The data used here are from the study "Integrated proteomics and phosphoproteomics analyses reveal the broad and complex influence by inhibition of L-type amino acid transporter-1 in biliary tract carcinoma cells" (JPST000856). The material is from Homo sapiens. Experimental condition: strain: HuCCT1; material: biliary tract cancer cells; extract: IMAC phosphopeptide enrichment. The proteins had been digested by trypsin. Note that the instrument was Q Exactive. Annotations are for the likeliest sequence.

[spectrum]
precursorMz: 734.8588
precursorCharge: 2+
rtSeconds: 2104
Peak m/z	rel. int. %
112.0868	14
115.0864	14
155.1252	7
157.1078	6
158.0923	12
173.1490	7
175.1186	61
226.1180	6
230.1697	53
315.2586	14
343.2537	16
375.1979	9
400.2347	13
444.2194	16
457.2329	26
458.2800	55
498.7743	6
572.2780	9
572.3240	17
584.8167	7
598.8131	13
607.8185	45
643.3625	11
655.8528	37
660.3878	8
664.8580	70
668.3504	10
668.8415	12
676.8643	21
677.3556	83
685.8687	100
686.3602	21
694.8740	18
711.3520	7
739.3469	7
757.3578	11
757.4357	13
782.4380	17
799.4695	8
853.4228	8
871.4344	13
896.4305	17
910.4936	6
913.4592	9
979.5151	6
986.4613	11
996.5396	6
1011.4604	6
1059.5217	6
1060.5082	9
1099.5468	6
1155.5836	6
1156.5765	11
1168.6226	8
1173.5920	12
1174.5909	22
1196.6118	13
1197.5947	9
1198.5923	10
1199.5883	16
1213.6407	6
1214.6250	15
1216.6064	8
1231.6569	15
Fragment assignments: Imm-R-NH3 = 112.0868; y1-H2O = 157.1078; y1-NH3 = 158.0923; y1 = 175.1186; intact tag = 230.1697; a1 = 315.2586; b1 = 343.2537; y3 = 375.1979; b5(2+) = 400.2347; y4-H3PO4 = 444.2194; y8-H3PO4(2+) = 457.2329; b2 = 458.2800; b7-H3PO4(2+) = 498.7743; y5-H3PO4 = 572.2780; b3 = 572.3240; b9-H3PO4(2+) = 598.8131; b4 = 643.3625; precursor-H3PO4(2+) = 685.8687; b5-NH3 = 782.4380; b6-NH3 = 910.4936; y8-H3PO4 = 913.4592; b7-H3PO4 = 996.5396; b9-H3PO4 = 1196.6118
What it could be:
1. [TMT6plex]-LDNARQS[Phospho]AER (99%)
Modifications: a TMT 6/10/11-plex tag on the N-terminus and phosphorylation on S7
Chemical formula: C53[13C]4H99N19[15N]O23P
Calculated monoisotopic mass: 1467.7034 Da
Precursor error: -0.2 ppm
Explained intensity: 44%
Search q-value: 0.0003
Source protein: Prelamin-A/C (LMNA, P02545)
Position in protein: 271-280
Taxon: Homo sapiens
Observed mass: 1467.703 Da
Order taken from the database: Q6-S7, A8-E9